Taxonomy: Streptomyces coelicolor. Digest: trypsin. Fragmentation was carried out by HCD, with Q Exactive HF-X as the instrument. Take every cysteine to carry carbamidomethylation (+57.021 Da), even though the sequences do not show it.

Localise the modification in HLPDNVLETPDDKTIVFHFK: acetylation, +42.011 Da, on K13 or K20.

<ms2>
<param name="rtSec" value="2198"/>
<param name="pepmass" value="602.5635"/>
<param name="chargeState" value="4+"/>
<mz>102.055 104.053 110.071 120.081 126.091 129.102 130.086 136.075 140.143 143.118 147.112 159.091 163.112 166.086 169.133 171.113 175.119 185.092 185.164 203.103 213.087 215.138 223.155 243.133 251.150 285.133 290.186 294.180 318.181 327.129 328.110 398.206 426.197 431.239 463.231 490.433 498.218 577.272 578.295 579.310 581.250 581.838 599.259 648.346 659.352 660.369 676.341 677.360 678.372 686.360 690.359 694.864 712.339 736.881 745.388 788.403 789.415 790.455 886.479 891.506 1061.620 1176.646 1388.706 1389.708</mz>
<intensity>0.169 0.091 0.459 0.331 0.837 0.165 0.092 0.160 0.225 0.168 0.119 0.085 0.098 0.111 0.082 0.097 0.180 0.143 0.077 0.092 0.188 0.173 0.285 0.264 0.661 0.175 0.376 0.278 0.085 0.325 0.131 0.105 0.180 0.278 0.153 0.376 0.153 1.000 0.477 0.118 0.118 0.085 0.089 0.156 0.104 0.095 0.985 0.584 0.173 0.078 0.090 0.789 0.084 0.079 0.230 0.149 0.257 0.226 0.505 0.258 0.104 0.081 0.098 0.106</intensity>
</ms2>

Placement on K13 fits y2 at 294.180, y3 at 431.239 and y7 at 891.506; placement on K20 does not. HLPDNVLETPDDK(+42.01)TIVFHFK, modified at K13.

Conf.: 99%
Fragment matches: 577.27 = b5, 676.34 = b6, 126.09 = imm(K(ac)-NH3), 694.86 = y11^2, 251.15 = b2, 110.07 = imm(H), 120.08 = imm(F), 327.13 = int. PDN, 223.16 = a2, 431.24 = y3, 294.18 = y2, 243.13 = int. LE, 891.51 = y7, 745.39 = y12^2, 790.46 = y6, 213.09 = int. PD, 426.20 = int. PDNV, 285.13 = int. FH, 215.14 = int. TI, 102.06 = imm(E), 143.12 = imm(K(ac)), 129.10 = y1-H2O, 648.35 = a6, 498.22 = int. PDDK(+42.01), 463.23 = b4, 185.09 = int. PD-CO, 147.11 = y1, 1061.62 = y8, 130.09 = y1-NH3, 1176.65 = y9, 736.88 = y12-NH3^2